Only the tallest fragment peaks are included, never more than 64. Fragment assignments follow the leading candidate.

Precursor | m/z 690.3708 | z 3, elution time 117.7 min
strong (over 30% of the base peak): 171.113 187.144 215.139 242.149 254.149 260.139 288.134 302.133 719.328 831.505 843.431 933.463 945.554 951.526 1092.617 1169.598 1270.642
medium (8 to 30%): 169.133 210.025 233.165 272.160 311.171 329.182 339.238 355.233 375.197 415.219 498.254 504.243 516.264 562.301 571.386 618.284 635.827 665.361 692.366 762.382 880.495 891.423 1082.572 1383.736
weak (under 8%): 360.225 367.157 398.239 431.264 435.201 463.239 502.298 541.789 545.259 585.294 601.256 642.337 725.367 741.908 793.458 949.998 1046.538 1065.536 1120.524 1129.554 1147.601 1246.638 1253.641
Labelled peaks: b2 at 171.113, internal GLA at 242.149, b3-H2O at 254.149, b3 at 272.160, internal SDV at 302.133, internal ISDV at 415.219, y5 at 502.298, y10²⁺ at 541.789, y11²⁺ at 585.294, y12²⁺ at 635.827, y6 at 665.361, y13²⁺ at 692.366, y14²⁺ at 741.908, y7 at 793.458, y8 at 880.495, y18²⁺ at 949.998, y9 at 951.526, y10-NH3 at 1065.536, y10 at 1082.572, y11 at 1169.598, y12-NH3 at 1253.641, y12 at 1270.642, y13 at 1383.736
Plausible peptides:
1) AVTISDVITSMASKYNGLAK, probability 0.99
Mass error: +1.5 ppm; Matched intensity: 37%; Neutral mass: 2068.091 Da
Likely also present: TWFNPYGLIIR (2+), giving b2 at 288.134, b3 at 435.201, y7 at 831.505, y8 at 945.554, y9 at 1092.617

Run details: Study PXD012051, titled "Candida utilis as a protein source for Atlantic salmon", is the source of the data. The sample derives from Salmo salar. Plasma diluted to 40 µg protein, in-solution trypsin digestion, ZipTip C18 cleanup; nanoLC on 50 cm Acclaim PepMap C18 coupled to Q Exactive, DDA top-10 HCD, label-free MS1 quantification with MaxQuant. The sample: material: blood plasma. Peptides were generated by digestion with trypsin. Note that the instrument was Q Exactive.